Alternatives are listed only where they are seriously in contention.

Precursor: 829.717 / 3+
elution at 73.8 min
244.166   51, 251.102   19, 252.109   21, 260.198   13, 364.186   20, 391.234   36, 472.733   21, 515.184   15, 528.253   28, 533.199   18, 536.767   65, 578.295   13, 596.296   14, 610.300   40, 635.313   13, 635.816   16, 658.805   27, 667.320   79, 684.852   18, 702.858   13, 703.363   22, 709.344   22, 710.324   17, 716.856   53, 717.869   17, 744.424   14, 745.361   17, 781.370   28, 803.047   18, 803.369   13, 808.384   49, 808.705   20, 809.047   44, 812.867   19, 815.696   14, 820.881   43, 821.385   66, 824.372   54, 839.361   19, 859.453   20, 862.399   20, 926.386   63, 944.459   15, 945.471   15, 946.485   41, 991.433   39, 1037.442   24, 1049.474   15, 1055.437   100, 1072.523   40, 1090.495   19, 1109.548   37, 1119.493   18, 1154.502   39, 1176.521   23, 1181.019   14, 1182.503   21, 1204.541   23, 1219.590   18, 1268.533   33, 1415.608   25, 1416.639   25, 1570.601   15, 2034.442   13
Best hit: KTERPM(ox)NAQFNVESEM(ox)GDFPK
Confidence in the match: 0.99
Mods: oxidation on M6 and oxidation on M16 | Elemental formula: C105H163N29O37S2 | Share of listed intensity explained: 51% | Backbone bonds with an ion: 11 of 20 | Protein: ATP-dependent helicase NAM7 (NAM7, P30771) | Residues: 856-876 | Taxon: Saccharomyces cerevisiae | Measured neutral mass: 2486.129 Da | Stretches of unproven order: K1-A8, M16-G17, P20-K21
Labelled peaks:
244.166   51 y2, 251.102   19 ?, 252.109   21 ?, 260.198   13 ?, 364.186   20 ?, 391.234   36 y3, 472.733   21 b8++, 515.184   15 ?, 528.253   28 b9-NH3++, 533.199   18 ?, 536.767   65 b9++, 578.295   13 ?, 596.296   14 ?, 610.300   40 b10++, 635.313   13 ?, 635.816   16 ?, 658.805   27 b11-NH3++, 667.320   79 b11++, 684.852   18 ?, 702.858   13 ?, 703.363   22 ?, 709.344   22 ?, 710.324   17 y6, 716.856   53 b12++, 717.869   17 ?, 744.424   14 ?, 745.361   17 ?, 781.370   28 b13++, 803.047   18 ?, 803.369   13 ?, 808.384   49 precursor-CH4SO+++, 808.705   20 ?, 809.047   44 ?, 812.867   19 ?, 815.696   14 ?, 820.881   43 ?, 821.385   66 ?, 824.372   54 ?, 839.361   19 y7, 859.453   20 ?, 862.399   20 y8-CH4SO, 926.386   63 y8, 944.459   15 b8, 945.471   15 ?, 946.485   41 ?, 991.433   39 b17++, 1037.442   24 ?, 1049.474   15 ?, 1055.437   100 y9, 1072.523   40 b9, 1090.495   19 ?, 1109.548   37 ?, 1119.493   18 ?, 1154.502   39 y10, 1176.521   23 ?, 1181.019   14 ?, 1182.503   21 ?, 1204.541   23 y11-CH4SO, 1219.590   18 b10, 1268.533   33 y11, 1415.608   25 y12, 1416.639   25 ?, 1570.601   15 ?, 2034.442   13 ?

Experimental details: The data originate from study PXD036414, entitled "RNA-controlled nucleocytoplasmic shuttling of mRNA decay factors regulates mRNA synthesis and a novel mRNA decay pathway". Sample origin: Saccharomyces cerevisiae. Sample conditions: treatment: anti-FLAG pull-down (bait Xrn1-FLAG); extract: SDS-PAGE in-gel tryptic digest. Digestion protease: trypsin. Note that the data were acquired on Q Exactive with HCD fragmentation.